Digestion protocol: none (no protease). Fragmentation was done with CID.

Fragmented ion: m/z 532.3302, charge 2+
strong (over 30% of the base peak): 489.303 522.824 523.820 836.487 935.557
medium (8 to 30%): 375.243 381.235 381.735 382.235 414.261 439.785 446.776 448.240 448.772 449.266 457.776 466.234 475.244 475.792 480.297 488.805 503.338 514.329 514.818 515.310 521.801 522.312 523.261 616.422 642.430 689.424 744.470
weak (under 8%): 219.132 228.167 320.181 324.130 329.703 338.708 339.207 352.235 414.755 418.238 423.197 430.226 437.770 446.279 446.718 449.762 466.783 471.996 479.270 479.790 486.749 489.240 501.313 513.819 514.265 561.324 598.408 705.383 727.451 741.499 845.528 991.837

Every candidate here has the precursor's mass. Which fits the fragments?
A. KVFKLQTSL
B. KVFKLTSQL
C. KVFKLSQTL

The peptide is KVFKLQTSL (A). Matched b and y fragment ions: 14 for A, 10 for B and 11 for C.

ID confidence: 0.99
Peak assignments: y2 = 219.132 | b2 = 228.167 | y3 = 320.181 | b3 = 375.243 | b7-18^2+ = 414.261 | b7-17^2+ = 414.755 | y4-18 = 430.226 | y4 = 448.240 | b8-18^2+ = 457.776 | b8^2+ = 466.783 | b4 = 503.338 | parent-17^2+ = 523.820 | y5 = 561.324 | b5-18 = 598.408 | b5 = 616.422 | y6 = 689.424 | b6-17 = 727.451 | b6 = 744.470 | y7 = 836.487 | b7 = 845.528 | y8 = 935.557